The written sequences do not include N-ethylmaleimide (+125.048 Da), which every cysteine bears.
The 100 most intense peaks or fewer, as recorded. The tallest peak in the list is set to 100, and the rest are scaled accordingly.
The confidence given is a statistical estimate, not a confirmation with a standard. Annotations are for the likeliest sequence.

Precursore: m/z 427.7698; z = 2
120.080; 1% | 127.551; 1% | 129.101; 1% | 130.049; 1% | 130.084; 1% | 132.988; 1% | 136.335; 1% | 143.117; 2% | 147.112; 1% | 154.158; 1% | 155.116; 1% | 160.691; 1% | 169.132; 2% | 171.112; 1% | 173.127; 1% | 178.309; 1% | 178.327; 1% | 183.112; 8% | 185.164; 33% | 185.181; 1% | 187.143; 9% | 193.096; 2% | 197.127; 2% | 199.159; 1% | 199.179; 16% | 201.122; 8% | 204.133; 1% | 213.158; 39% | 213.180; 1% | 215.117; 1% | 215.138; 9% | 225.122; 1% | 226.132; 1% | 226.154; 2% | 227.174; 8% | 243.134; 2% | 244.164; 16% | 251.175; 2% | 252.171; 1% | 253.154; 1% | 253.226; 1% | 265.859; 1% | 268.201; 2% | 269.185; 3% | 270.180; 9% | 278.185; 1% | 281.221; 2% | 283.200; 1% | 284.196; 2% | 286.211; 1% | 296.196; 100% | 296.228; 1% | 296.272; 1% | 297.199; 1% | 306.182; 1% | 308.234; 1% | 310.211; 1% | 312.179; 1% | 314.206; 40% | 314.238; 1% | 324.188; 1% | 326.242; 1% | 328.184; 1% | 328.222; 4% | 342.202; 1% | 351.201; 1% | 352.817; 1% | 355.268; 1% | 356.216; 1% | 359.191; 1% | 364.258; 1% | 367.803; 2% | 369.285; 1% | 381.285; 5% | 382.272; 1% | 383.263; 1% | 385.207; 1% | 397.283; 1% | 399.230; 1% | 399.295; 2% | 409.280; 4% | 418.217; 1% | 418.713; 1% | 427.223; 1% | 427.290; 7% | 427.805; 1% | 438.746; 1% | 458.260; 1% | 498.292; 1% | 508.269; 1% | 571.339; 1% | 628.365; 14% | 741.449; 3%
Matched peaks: 129.101 = y(1)-H2O, 130.084 = y(1)-NH3, 147.112 = y(1), 199.179 = a(2), 226.154 = y(2)-H2O, 227.174 = b(2), 244.164 = y(2), 284.196 = b(3), 359.191 = y(3), 369.285 = a(4), 397.283 = b(4), 458.260 = y(4), 571.339 = y(5), 628.365 = y(6), 741.449 = y(7)
Plausible peptides:
1. LLGIVDPK (prob. 0.99)
Mods: none
Chemical formula: C40H71N9O11
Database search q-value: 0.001
Neutral mass: 853.525 Da

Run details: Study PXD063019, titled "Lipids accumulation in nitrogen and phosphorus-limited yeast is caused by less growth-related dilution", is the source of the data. The study's record names Yarrowia lipolytica and Rhodotorula toruloides. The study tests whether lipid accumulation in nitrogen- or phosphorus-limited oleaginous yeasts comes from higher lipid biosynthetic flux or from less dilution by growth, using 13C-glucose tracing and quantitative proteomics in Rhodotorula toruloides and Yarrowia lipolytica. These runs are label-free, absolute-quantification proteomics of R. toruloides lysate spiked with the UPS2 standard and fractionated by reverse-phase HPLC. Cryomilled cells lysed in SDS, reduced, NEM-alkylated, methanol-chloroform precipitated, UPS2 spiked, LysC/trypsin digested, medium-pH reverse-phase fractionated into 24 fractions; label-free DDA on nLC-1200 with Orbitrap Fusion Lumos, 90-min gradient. The sample: strain: IFO0880; material: cells; method: label-free data-dependent acquisition, Orbitrap Fusion Lumos. Enzyme: trypsin. Fragmentation technique: HCD.